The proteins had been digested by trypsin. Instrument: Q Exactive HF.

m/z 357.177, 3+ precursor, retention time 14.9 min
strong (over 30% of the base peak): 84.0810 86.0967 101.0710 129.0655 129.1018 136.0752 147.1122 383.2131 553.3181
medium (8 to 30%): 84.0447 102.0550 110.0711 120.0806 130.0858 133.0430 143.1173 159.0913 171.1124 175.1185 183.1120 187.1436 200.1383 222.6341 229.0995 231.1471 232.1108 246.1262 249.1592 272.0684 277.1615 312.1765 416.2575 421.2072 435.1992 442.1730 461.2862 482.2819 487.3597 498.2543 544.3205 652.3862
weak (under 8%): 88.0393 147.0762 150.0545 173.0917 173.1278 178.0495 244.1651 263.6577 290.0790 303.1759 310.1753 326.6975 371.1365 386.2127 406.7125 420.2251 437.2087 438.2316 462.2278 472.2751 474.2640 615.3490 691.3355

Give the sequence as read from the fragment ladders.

Taking the precursor at m/z 357.177 with its charge of 3+, we get a neutral mass of 1068.509 Da.

y series read C-terminus first; origin at water plus a proton (19.018):
y1 175.1185: +156.1007 = R
y2 312.1765: +137.0580 = H
y3 383.2131: +71.0366 = A
y4 482.2819: +99.0688 = V
y5 553.3181: +71.0362 = A
y6 652.3862: +99.0681 = V
MH+ minus the last y ion: 417.13 = an unassigned stretch

Partial sequence: (417.13 Da)VAVAHR.

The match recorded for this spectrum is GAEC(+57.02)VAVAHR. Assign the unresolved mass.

417.13 Da is GAEC(+57.02), whose residues add up to 417.132.
Calculated mass 1068.513 Da; observed 1068.509 Da.

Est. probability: 99%
Peak annotations: a2 at 101.0710, y5 at 553.3181, b2 at 129.0655, y3 at 383.2131, y1 at 175.1185, y4 at 482.2819, y6 at 652.3862, imm. E at 102.0550, imm. H at 110.0711, y2 at 312.1765, imm. C(cam) at 133.0430, imm. E-H2O at 84.0447, y5^2 at 277.1615, y7^2 at 406.7125, y6^2 at 326.6975, y8-H2O^2 at 462.2278